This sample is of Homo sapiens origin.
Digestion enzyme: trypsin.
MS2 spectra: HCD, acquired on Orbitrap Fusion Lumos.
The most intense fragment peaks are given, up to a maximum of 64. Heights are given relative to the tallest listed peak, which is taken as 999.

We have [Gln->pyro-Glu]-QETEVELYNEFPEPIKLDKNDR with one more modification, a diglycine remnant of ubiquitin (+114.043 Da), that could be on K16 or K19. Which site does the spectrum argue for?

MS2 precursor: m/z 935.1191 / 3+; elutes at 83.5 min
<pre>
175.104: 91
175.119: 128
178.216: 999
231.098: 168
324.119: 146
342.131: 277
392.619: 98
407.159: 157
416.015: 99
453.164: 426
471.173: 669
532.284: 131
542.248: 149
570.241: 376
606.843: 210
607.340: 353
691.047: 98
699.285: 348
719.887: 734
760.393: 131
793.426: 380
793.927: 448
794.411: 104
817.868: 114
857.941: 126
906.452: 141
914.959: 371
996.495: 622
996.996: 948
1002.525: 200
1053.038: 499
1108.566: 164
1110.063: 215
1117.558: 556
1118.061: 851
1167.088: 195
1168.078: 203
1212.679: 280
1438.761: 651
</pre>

K16 is the modified position, so the peptide reads [Gln->pyro-Glu]-QETEVELYNEFPEPIK[GG]LDKNDR. The modification must be on K16, not on K19, to fit y4 at 532.284 and y6 at 760.393.

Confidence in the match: 99%
Matched peaks:
y1 175.119
int ET 231.098
b3-H2O 324.119
b3 342.131
int YNE 407.159
b4-H2O 453.164
b4 471.173
y4 532.284
a5 542.248
b5 570.241
y9 2+ 606.843
b6 699.285
y11 2+ 719.887
y6 760.393
y12 2+ 793.426
y12 2+ M+1 793.927
y13 2+ 857.941
y14-NH3 2+ 906.452
y14 2+ 914.959
y15 2+ 996.495
y15 2+ M+1 996.996
y7 1002.525
y16 2+ 1053.038
y17-H2O 2+ 1108.566
y17 2+ 1117.558
y17 2+ M+1 1118.061
y18 2+ 1167.088
y9 1212.679
y11 1438.761